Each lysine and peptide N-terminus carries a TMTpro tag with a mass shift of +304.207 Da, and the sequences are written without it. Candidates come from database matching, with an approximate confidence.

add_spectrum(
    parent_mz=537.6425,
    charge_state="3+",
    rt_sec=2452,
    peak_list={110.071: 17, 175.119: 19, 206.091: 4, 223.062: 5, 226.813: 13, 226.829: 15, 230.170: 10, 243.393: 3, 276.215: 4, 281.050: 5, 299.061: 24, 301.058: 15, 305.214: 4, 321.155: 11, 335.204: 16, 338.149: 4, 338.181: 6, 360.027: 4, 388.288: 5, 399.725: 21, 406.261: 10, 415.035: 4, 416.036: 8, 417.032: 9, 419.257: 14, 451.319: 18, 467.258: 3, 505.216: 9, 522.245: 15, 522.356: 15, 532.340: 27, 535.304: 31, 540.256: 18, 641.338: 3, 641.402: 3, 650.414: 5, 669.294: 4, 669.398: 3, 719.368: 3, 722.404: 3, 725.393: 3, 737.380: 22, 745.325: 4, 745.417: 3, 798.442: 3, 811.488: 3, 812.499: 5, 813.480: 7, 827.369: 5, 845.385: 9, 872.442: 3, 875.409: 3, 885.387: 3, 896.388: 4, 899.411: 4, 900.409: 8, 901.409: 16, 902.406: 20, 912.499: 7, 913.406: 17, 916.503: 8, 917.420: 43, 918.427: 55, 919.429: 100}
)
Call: NIHEYQAK [low, 50%]; alternatively NLHEYQAK [low, 50%]
Fragment ions (first sequence): {"451.319": "y1", "522.356": "y2", "650.414": "y3", "813.480": "y4", "419.257": "b1", "532.340": "b2", "669.398": "b3", "335.204": "b3^2+", "798.442": "b4", "399.725": "b4^2+", "641.402": "a3", "110.071": "immonium H", "305.214": "cleaved tag"}

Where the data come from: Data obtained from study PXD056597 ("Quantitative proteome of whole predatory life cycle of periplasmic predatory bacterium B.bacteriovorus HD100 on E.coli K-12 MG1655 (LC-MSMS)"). Sample origin: Bdellovibrio bacteriovorus HD100. Recorded for this sample: strain: HD100 and K-12 MG1655; material: cell pellet; genotype: wild type; medium: Ca/HEPES buffer. The sample was digested using trypsin. The spectra were recorded on Orbitrap Fusion Lumos.